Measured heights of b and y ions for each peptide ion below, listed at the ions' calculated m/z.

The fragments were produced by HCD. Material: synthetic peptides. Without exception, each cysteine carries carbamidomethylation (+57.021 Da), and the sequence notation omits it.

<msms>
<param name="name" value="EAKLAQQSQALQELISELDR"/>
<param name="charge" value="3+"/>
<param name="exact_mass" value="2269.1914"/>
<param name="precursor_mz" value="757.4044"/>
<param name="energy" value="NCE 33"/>
<mzs>175.119 201.087 290.146 329.182 385.214 403.230 428.730 492.759 513.303 528.278 532.273 584.820 619.305 641.362 648.849 713.370 732.389 769.420 769.912 845.473 856.452 974.515 984.511 1055.548 1102.574 1168.632 1215.658 1286.695 1296.691 1414.754 1425.733</mzs>
<intensities>27 2 8 4 2 15 3 7 12 21 18 4 100 8 4 10 80 7 1 51 7 55 7 17 42 9 13 9 1 2 2</intensities>
<annotation>"y1" "b2" "y2" "b3" "b7++" "y3" "b8++" "b9++" "b5" "b10++" "y4" "b11++" "y5" "b6" "b12++" "b13++" "y6" "b7" "b14++" "y7" "b8" "y8" "b9" "b10" "y9" "b11" "y10" "y11" "b12" "y12" "b13"</annotation>
</msms>

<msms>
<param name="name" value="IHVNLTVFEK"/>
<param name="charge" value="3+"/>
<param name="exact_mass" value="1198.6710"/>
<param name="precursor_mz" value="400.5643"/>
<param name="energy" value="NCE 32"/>
<mzs>147.113 212.116 251.150 261.650 276.155 339.700 350.219 423.224 464.262 522.292 577.346 623.340 678.393</mzs>
<intensities>56 4 79 2 46 3 48 91 100 64 32 20 3</intensities>
<annotation>"y1" "y3++" "b2" "y4++" "y2" "b6++" "b3" "y3" "b4" "y4" "b5" "y5" "b6"</annotation>
</msms>

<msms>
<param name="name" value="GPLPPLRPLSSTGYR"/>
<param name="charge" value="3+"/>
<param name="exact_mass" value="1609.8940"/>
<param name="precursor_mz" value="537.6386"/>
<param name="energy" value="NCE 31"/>
<mzs>155.081 268.166 575.322 623.849 672.375 728.917 880.452</mzs>
<intensities>19 4 1 32 100 12 2</intensities>
<annotation>"b2" "b3" "y10++" "y11++" "y12++" "y13++" "y8"</annotation>
</msms>

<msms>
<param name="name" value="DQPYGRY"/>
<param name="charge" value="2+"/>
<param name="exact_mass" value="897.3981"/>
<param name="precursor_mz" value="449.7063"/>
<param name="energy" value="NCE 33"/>
<mzs>182.081 244.093 328.164 338.182 395.204 558.267 655.320</mzs>
<intensities>9 15 21 1 17 27 100</intensities>
<annotation>"y1" "b2" "y5++" "y2" "y3" "y4" "y5"</annotation>
</msms>

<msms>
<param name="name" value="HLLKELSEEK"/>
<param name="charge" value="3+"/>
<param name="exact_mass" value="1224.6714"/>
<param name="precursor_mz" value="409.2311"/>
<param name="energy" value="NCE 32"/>
<mzs>147.113 246.619 246.668 251.150 276.155 303.161 311.190 364.234 367.732 405.198 411.248 431.729 475.769 488.271 492.230 492.329 540.290 544.814 605.314 621.372 734.357 862.452 975.536</mzs>
<intensities>32 1 3 100 37 1 28 31 8 9 3 7 3 4 70 8 2 3 33 7 17 8 1</intensities>
<annotation>"y1" "y4++" "b4++" "b2" "y2" "y5++" "b5++" "b3" "b6++" "y3" "b7++" "y7++" "b8++" "y8++" "y4" "b4" "b9++" "y9++" "y5" "b5" "y6" "y7" "y8"</annotation>
</msms>

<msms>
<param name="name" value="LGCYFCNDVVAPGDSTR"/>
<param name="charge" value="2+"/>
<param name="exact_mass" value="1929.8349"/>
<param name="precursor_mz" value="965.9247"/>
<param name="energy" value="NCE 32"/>
<mzs>171.113 175.119 276.167 331.143 363.199 478.226 494.207 535.247 632.300 641.275 703.337 802.405 901.474 915.349 1016.501 1030.376 1129.444 1130.544 1290.574 1437.643 1600.706</mzs>
<intensities>2 13 3 26 27 4 4 6 100 5 70 42 23 2 14 5 2 20 37 20 7</intensities>
<annotation>"b2" "y1" "y2" "b3" "y3" "y4" "b4" "y5" "y6" "b5" "y7" "y8" "y9" "b7" "y10" "b8" "b9" "y11" "y12" "y13" "y14"</annotation>
</msms>

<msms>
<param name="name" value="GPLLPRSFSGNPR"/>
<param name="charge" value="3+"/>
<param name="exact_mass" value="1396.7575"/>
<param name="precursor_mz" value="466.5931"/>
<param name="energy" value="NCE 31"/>
<mzs>155.081 175.119 268.166 272.172 443.236 460.738 509.265 530.268 565.807 622.349 670.875 677.337 764.369</mzs>
<intensities>23 2 14 3 2 2 92 4 66 100 1 2 6</intensities>
<annotation>"b2" "y1" "b3" "y2" "y4" "y8++" "y9++" "y5" "y10++" "y11++" "y12++" "y6" "y7"</annotation>
</msms>

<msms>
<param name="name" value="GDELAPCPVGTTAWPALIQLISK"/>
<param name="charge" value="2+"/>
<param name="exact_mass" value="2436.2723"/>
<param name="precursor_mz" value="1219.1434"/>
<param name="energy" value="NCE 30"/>
<mzs>147.113 173.056 234.145 302.098 347.229 415.182 460.313 486.219 583.272 588.372 701.456 743.303 814.540 847.996 928.011 939.424 976.537 982.630 1012.056 1168.709 1239.746 1340.794 1441.841 1498.863 1597.931 1694.984 1952.067</mzs>
<intensities>4 12 15 39 12 19 16 21 2 20 12 3 7 23 10 8 30 100 6 27 13 15 7 34 2 23 7</intensities>
<annotation>"y1" "b2" "y2" "b3" "y3" "b4" "y4" "b5" "b6" "y5" "y6" "b7" "y7" "y16++" "y17++" "b9" "y18++" "y9" "y19++" "y10" "y11" "y12" "y13" "y14" "y15" "y16" "y18"</annotation>
</msms>